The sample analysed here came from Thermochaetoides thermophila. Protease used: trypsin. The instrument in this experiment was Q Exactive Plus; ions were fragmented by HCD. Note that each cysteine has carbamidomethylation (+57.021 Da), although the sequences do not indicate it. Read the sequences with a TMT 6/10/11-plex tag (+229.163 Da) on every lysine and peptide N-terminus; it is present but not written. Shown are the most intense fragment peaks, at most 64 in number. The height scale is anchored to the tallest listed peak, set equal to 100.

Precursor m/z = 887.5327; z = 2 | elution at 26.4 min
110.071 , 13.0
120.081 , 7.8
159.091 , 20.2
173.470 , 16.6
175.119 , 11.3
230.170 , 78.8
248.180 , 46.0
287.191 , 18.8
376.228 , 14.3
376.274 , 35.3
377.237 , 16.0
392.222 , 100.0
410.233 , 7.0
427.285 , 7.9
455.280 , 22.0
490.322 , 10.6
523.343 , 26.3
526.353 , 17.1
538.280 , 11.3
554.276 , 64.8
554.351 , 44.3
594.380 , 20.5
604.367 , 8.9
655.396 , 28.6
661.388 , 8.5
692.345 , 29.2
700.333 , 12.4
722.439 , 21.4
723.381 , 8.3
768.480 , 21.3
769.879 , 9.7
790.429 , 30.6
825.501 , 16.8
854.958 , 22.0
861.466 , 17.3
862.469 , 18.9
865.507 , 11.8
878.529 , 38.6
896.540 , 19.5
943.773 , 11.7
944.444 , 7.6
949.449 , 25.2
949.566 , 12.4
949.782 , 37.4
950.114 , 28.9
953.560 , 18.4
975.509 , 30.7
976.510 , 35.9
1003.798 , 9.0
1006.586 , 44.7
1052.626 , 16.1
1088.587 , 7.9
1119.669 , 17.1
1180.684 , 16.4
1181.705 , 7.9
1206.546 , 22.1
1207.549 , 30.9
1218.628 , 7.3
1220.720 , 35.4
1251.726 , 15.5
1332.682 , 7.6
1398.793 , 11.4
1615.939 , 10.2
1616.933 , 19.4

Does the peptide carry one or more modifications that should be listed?
Negative.

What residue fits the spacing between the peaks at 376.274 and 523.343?
Subtraction gives 147.069, which matches the residue mass of phenylalanine (F) (147.068).

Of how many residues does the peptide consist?
Residues: 14.

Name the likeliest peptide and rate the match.
GPAVTLGAGVQAFK
Confidence: 99%

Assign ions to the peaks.
120.081  imm. F
230.170  whole tag
287.191  b1
376.274  y1
427.285  a3
455.280  b3
523.343  y2
526.353  a4
554.351  b4
594.380  y3
655.396  b5
722.439  y4
768.480  b6
825.501  b7
878.529  y6
896.540  b8
949.566  y7
953.560  b9
1006.586  y8
1052.626  b10
1119.669  y9
1180.684  b11
1220.720  y10
1251.726  b12
1398.793  b13

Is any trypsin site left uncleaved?
None present.

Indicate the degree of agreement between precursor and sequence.
The computed m/z is 887.5350; the error is therefore -2.6 ppm.